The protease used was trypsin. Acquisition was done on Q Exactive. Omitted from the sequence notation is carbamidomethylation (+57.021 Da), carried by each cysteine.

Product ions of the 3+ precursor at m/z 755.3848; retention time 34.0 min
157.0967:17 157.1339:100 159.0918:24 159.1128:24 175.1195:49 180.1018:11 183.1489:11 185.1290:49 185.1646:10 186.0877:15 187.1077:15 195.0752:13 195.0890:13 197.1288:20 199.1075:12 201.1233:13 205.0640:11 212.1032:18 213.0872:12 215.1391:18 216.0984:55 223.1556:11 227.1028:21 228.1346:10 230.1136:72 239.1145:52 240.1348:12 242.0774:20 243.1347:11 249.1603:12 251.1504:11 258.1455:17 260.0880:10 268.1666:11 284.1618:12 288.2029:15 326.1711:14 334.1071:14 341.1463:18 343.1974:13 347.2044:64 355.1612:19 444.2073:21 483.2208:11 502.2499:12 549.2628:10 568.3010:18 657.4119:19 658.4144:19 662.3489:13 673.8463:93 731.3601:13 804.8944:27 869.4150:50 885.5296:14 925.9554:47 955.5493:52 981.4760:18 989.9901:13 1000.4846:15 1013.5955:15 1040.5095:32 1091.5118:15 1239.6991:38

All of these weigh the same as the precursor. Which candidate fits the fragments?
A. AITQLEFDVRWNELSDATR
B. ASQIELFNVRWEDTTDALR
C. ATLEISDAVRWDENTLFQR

Option A, AITQLEFDVRWNELSDATR.

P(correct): 0.99
Matched peaks: 175.1195 y1+, 347.2044 y3+, 549.2628 y5+, 662.3489 y6+, 1091.5118 y9+, 673.8463 y11++, 731.3601 y12++, 804.8944 y13++, 869.4150 y14++, 925.9554 y15++, 989.9901 y16++, 1040.5095 y17++, 185.1290 b2+, 981.4760 y16-NH3++, 268.1666 b3-H2O+, 157.1339 a2+, 197.1288 internal-IT-H2O, 201.1233 internal-LS, 212.1032 internal-TQ-H2O, 215.1391 internal-IT, 230.1136 internal-TQ, 243.1347 internal-LE, 343.1974 internal-ITQ, 444.2073 internal-NELS, 159.0918 imm W